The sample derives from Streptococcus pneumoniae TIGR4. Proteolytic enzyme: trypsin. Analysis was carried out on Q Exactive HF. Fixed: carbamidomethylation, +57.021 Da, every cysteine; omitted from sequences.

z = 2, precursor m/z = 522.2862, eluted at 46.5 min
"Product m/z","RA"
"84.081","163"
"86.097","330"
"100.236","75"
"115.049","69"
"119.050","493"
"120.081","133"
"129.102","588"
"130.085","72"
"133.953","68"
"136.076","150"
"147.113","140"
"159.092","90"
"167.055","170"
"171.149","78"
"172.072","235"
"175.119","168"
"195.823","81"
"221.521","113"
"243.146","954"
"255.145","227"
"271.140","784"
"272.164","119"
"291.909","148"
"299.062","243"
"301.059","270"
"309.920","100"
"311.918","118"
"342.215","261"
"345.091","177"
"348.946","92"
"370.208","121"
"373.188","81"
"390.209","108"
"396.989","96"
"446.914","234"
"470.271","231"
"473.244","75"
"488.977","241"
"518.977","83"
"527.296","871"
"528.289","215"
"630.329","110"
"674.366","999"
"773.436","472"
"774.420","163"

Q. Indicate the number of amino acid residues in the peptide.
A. The peptide has 11 residues.

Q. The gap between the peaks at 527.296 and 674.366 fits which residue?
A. The gap comes to 147.070. The residue that fits is phenylalanine (F), residue mass 147.068.

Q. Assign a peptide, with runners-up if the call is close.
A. {"GGGVVFGPTPR": "high"}

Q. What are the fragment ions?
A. b2+ (115.049); imm(F) (120.081); b3+ (172.072); y1+ (175.119); a4+ (243.146); y2-NH3+ (255.145); b4+ (271.140); a5+ (342.215); b5+ (370.208); y4+ (470.271); y5+ (527.296); y6+ (674.366); y7+ (773.436)

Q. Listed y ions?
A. y1, y4, y5, y6 and y7.

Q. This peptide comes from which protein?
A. Large ribosomal subunit protein uL4 (rplD, Q97SV4), residues 85 to 95.